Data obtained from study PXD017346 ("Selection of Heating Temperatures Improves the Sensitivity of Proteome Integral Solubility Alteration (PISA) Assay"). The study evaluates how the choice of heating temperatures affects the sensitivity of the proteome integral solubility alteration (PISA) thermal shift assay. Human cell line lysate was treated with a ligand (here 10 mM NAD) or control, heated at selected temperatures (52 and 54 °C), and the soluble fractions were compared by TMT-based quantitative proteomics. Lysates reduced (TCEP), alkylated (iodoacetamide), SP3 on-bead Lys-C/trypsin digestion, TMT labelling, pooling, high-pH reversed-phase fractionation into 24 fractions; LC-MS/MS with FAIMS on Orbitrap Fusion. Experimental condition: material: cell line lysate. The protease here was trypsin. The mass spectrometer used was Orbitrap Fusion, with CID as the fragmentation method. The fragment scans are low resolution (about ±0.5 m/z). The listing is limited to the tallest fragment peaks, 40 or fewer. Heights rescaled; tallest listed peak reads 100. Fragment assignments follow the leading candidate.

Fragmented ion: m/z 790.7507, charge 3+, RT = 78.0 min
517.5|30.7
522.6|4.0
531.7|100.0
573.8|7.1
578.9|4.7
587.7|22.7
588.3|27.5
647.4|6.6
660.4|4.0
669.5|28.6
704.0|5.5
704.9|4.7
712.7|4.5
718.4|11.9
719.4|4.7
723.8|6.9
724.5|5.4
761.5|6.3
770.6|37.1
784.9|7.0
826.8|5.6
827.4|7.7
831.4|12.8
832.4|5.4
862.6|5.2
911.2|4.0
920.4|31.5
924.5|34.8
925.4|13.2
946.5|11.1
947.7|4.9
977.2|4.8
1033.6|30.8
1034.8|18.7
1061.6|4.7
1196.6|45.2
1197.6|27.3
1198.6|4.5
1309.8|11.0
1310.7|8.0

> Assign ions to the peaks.
517.5 → y9++
531.7 → b7++
587.7 → b8++
647.4 → y5+
660.4 → b9-H2O++
669.5 → b9++
704.0 → b10-H2O++
718.4 → y6+
719.4 → y6+ 13C
723.8 → y12++
761.5 → b11-H2O++
770.6 → b11++
784.9 → precursor-H2O+++
831.4 → y7+
832.4 → y7+ 13C
862.6 → b13++
920.4 → b14++
924.5 → b6+
925.4 → b6+ 13C
946.5 → y8+
947.7 → y8+ 13C
1033.6 → y9+
1061.6 → b7+
1196.6 → y10+
1197.6 → y10+ 13C
1309.8 → y11+
1310.7 → y11+ 13C

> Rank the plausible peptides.
[+229.1629]-VLYFGDHLYSDLADLMLR, probability 0.99

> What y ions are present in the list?
y5, y6, y7, y8, y9, y10, y11 and y12.

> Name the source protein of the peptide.
5'-nucleotidase domain-containing protein 2 (NT5DC2, Q9H857), residues 353 to 370.